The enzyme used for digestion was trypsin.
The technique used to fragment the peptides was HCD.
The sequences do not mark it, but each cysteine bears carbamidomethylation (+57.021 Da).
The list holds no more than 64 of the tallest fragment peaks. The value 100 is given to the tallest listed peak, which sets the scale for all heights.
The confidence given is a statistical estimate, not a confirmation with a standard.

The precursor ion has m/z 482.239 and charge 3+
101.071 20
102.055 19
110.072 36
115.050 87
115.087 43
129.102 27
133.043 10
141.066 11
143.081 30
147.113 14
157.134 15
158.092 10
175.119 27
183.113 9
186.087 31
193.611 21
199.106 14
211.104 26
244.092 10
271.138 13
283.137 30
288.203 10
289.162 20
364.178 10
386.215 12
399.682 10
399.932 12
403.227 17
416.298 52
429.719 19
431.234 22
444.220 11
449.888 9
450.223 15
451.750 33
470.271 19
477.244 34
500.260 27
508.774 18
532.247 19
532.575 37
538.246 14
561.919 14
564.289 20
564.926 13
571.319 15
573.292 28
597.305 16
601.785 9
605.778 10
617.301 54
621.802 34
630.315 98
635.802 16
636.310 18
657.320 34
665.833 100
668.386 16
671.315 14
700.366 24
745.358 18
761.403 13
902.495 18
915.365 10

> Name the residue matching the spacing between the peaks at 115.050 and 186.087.
The residue matching the gap of 71.037 is alanine (A), residue mass 71.037.

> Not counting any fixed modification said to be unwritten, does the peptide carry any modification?
Yes, the peptide has carbamylation on the N-terminus.

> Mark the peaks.
| m/z | ion |
|---|---|
| 147.113 | y1 +K |
| 416.298 | y3 +IR |
| 668.386 | y5 +HD |
| 403.227 | y6++ +H |
| 902.495 | y7 +P |
| 451.750 | y7++ |
| 508.774 | y8++ +N |
| 573.292 | y9++ +E |
| 630.315 | y10++ +N |
| 665.833 | y11++ +A |
| 115.050 | b1 +[Carbamyl]-A |
| 186.087 | b2 +A |
| 129.102 | y1-H2O |
| 500.260 | y8-NH3++ |
| 564.289 | y9-H2O++ |
| 621.802 | y10-NH3++ |
| 657.320 | y11-NH3++ |
| 158.092 | a2 |
| 244.092 | internal NE |
| 102.055 | imm(E) |
| 110.072 | imm(H) |

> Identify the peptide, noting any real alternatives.
[Carbamyl]-AANENPHHDIRK (99%)

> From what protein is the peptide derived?
Zinc finger CCHC domain-containing protein 7 (ZCCHC7, Q8N3Z6), residues 418 to 429.

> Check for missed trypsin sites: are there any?
1; cleavage was missed after R11.